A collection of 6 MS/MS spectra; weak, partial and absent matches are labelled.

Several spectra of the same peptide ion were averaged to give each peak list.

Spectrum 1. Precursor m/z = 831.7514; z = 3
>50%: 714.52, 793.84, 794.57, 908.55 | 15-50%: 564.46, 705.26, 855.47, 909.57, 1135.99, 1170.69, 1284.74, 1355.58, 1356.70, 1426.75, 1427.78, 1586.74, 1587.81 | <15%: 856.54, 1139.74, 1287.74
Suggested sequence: (itraq8)-YAGC(cam)VSDLNAAC(cam)PDMLK(itraq8) (0.90)
Peak labels: {"y2": 564.46, "b12²⁺": 793.84, "b5": 855.47, "b5 isotope": 856.54, "b8": 1170.69, "b9": 1284.74, "b10": 1355.58, "b10 isotope": 1356.70, "b11": 1426.75, "b11 isotope": 1427.78, "b12": 1586.74, "b12 isotope": 1587.81}

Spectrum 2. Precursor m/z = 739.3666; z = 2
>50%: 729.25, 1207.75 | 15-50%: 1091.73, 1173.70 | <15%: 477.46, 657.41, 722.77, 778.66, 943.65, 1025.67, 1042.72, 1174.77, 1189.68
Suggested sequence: (itraq8)-MVENTPDDPR (0.90)
Peak labels: {"b4": 778.66, "y8": 943.65, "y9-NH3": 1025.67, "y9": 1042.72, "b7": 1091.73, "b8-NH3": 1189.68}

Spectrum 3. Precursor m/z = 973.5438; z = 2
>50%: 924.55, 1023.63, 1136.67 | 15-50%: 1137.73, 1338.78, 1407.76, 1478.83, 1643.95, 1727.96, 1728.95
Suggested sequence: (itraq8)-AYQEQVLSNSAK(itraq8) (0.90)
Peak labels: {"b5": 924.55, "b6": 1023.63, "b7": 1136.67, "b7 isotope": 1137.73, "y10 or b10-NH3": 1407.76, "b11-NH3": 1478.83}

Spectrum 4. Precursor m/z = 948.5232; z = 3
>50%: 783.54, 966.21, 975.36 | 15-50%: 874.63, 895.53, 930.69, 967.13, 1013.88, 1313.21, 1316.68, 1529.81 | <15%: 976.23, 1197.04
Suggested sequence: (itraq8)-ATPNEISWINVFANSIPSFK(itraq8) (0.90)
Peak labels: {"b13²⁺": 874.63, "y5": 895.53, "b6": 930.69, "b15-H2O²⁺": 966.21, "b15²⁺": 975.36, "y15²⁺": 1013.88, "b19²⁺": 1197.04, "b9": 1316.68, "b11": 1529.81}

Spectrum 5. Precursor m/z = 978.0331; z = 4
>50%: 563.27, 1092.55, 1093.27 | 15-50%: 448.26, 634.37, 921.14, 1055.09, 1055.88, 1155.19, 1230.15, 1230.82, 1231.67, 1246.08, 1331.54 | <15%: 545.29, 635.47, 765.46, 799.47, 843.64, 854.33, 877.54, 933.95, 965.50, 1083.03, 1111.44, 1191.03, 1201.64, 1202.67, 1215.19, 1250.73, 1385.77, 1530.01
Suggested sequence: (itraq8)-VAPSLAAGC(cam)TAILK(itraq8)PSELASLTC(cam)LELADIC(cam)R (0.60)
Peak labels: {"y3": 448.26, "y4-H2O": 545.29, "y4": 563.27, "y5": 634.37, "y5 isotope": 635.47, "b13²⁺": 765.46, "b6": 843.64, "y17-H2O²⁺": 965.50, "y18²⁺": 1191.03, "b19²⁺": 1230.15, "y10": 1250.73, "b13": 1530.01}

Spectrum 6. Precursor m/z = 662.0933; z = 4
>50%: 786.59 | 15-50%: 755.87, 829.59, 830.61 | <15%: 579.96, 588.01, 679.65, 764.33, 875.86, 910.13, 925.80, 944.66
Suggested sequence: (itraq8)-GTAILNTVFDSYGPWAGDISTR (0.60)
Peak labels: {"y14²⁺": 786.59}

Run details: Sample from Arabidopsis thaliana. Acquired with CID fragmentation. Expect fragment mass errors of up to 0.5 m/z.